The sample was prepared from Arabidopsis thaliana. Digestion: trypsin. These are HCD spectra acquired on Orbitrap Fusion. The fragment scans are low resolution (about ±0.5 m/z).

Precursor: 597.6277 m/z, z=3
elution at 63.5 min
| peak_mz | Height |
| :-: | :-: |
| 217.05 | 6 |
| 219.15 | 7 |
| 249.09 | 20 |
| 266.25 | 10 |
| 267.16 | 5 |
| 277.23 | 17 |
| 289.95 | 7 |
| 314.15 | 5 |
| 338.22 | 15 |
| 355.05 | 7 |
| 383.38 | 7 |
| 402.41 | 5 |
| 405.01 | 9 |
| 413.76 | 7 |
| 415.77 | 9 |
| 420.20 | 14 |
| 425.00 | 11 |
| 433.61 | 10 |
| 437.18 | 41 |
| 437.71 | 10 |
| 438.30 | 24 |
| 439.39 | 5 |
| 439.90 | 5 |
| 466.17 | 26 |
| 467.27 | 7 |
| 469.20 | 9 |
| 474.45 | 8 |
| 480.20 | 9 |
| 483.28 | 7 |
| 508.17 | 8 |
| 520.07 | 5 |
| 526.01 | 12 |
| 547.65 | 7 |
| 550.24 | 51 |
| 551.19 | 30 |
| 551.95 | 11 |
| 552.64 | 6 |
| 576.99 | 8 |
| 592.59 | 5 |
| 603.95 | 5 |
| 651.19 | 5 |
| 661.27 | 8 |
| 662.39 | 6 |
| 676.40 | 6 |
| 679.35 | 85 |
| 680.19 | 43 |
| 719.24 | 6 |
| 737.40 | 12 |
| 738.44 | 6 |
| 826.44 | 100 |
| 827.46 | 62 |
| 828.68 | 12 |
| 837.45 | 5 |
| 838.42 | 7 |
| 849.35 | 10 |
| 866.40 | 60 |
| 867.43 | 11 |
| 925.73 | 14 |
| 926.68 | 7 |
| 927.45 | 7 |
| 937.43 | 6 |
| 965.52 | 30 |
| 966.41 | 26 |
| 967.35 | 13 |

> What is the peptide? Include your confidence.
1) SIHQPSSEVFELFDR - 0.99

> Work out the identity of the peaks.
219.15	y3 2+
338.22	b3
413.76	y6 2+
420.20	y3-NH3
433.61	b8 2+
437.18	y3
466.17	b4
467.27	b4 isotope
483.28	b9 2+
550.24	y4
661.27	y5-H2O
679.35	y5
680.19	y5 isotope
737.40	b7
738.44	b7 isotope
826.44	y6
827.46	y6 isotope
849.35	b8-NH3
866.40	b8
867.43	b8 isotope
965.52	b9

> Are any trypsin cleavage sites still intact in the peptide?
There are none.

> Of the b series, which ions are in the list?
b3, b4, b7, b8 and b9.

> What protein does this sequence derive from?
ABC transporter G family member 11 (ABCG11, Q8RXN0), residues 248 to 262.